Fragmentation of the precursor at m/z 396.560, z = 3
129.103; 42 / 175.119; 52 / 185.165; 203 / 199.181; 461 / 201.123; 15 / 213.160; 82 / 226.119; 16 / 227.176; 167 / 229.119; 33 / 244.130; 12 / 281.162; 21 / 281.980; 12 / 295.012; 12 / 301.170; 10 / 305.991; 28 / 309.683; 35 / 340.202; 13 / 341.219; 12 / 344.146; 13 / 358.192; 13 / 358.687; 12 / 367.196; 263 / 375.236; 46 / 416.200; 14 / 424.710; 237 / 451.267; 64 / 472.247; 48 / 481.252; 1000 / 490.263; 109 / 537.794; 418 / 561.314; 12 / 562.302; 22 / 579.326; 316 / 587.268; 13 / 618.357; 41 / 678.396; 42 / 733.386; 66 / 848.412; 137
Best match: LLIDDKDTVR
Probability correct: 99%
Close rivals: none
Formula: C51H90N14O18; Calculated monoisotopic mass: 1186.6558 Da; Matched intensity: 78%; Bond coverage: 8 of 9; From protein: 5'(3')-deoxyribonucleotidase, cytosolic type (NT5C, Q8TCD5); Position in protein: 141-150; Species: Homo sapiens; Residues whose order the peaks leave open: T8-V9
Fragment assignments: 175.12 is y1 | 199.18 is a2 | 201.12 is TV internal | 227.18 is b2 | 229.12 is ID internal | 244.13 is DK internal | 301.17 is y5-NH3++ | 309.68 is y5++ | 344.15 is IDD internal | 358.19 is y6-H2O++ | 358.69 is y6-NH3++ | 367.20 is y6++ | 375.24 is y3 | 416.20 is y7-NH3++ | 424.71 is y7++ | 472.25 is y4-H2O | 481.25 is y8++ | 490.26 is y4 | 537.79 is y9++ | 618.36 is y5 | 733.39 is y6 | 848.41 is y7

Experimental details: The sample was taken from Homo sapiens. Fragmentation was carried out by HCD.